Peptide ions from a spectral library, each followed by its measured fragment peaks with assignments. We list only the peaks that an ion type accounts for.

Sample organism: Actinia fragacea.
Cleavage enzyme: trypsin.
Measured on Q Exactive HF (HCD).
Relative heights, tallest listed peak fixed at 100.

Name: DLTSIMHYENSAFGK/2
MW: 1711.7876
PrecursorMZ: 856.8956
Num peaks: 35
110.071 16 immonium H
120.080 59 immonium F
129.102 62 y(1)-H2O
130.086 17 y(1)-NH3
136.075 28 immonium Y
147.112 45 y(1)
186.123 17 y(2)-H2O
187.107 20 y(2)-NH3
197.127 31 int(LT-H2O)
201.122 100 a(2)
204.133 87 y(2)
215.138 23 int(LT)
229.117 97 b(2)
312.154 31 b(3)-H2O
330.164 28 b(3)
351.201 69 y(3)
399.186 73 b(4)-H2O
417.196 22 b(4)
509.269 18 y(5)
512.268 42 b(5)-H2O
526.739 22 y(9)(2+)
648.800 21 y(11)(2+)
742.837 33 y(13)(2+)
752.351 20 y(7)
798.375 21 b(7)
915.414 61 y(8)
961.437 22 b(8)
1052.474 91 y(9)
1090.486 16 b(9)
1183.518 92 y(10)
1291.551 15 b(11)
1296.596 18 y(11)
1344.581 25 b(12)-H2O
1362.586 31 b(12)
1383.629 26 y(12)
Assignment confidence: 99%

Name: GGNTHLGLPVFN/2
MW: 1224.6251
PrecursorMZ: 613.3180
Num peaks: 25
110.071 6 immonium H
120.080 100 immonium F
133.060 52 y(1)
169.133 12 int(PV-CO)
197.128 15 int(PV)
263.102 23 y(2)-NH3
280.128 42 y(2)
344.196 6 int(PVF)
424.223 13 b(9)(2+)
439.201 4 a(5)
459.222 4 y(4)-NH3
467.198 7 b(5)
476.248 8 y(4)
552.285 6 a(6)
562.273 4 b(6)-H2O
580.281 15 b(6)
609.308 3 a(7)
637.302 18 b(7)
722.389 15 a(8)
732.375 8 b(8)-H2O
733.357 4 b(8)-NH3
750.385 51 b(8)
918.510 9 a(10)
946.505 37 b(10)
1093.570 5 b(11)
Assignment confidence: 99%

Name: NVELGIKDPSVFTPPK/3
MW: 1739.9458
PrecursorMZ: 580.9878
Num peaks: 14
102.055 19 immonium E
120.080 67 immonium F
129.102 64 y(1)-H2O
130.086 10 y(1)-NH3
147.112 23 y(1)
171.112 12 y(3)(2+)
186.123 95 a(2)
214.118 32 b(2)
244.165 28 y(2)
300.153 12 int(ELG)
341.217 100 y(3)
343.160 14 b(3)
442.265 13 y(4)
872.482 26 y(8)
Assignment confidence: 99%

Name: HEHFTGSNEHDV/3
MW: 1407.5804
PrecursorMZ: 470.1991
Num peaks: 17
102.055 20 immonium E
110.071 100 immonium H
120.080 97 immonium F
202.586 9 b(3)(2+)
249.097 9 b(2)-H2O
267.108 21 b(2)
276.121 7 b(4)(2+)
317.638 8 b(5)-H2O(2+)
326.643 15 b(5)(2+)
370.170 17 y(3)
386.155 58 b(3)-H2O
404.166 28 b(3)
446.685 10 b(8)-H2O(2+)
455.690 8 b(8)(2+)
551.232 7 b(4)
757.307 16 y(7)
858.350 7 y(8)
Assignment confidence: 99%

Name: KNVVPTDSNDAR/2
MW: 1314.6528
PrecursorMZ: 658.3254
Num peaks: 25
101.107 3 a(1)
175.118 7 y(1)
186.123 3 int(NV-CO)
203.066 3 int(DS)
214.118 8 int(NV)
226.118 8 b(2)-NH3
243.144 8 b(2)
246.155 21 y(2)
313.185 4 int(NVV)
314.218 2 a(3)
324.201 4 b(3)-H2O
325.185 6 b(3)-NH3
342.212 16 b(3)
413.286 10 a(4)
424.253 7 b(4)-NH3
441.279 19 b(4)
562.255 10 y(5)
649.813 4 p-NH3(2+)
857.373 2 y(8)-H2O
858.353 4 y(8)-NH3
875.380 100 y(8)
974.447 19 y(9)
1070.508 3 b(10)
1073.513 10 y(10)
1187.557 12 y(11)
Assignment confidence: 90%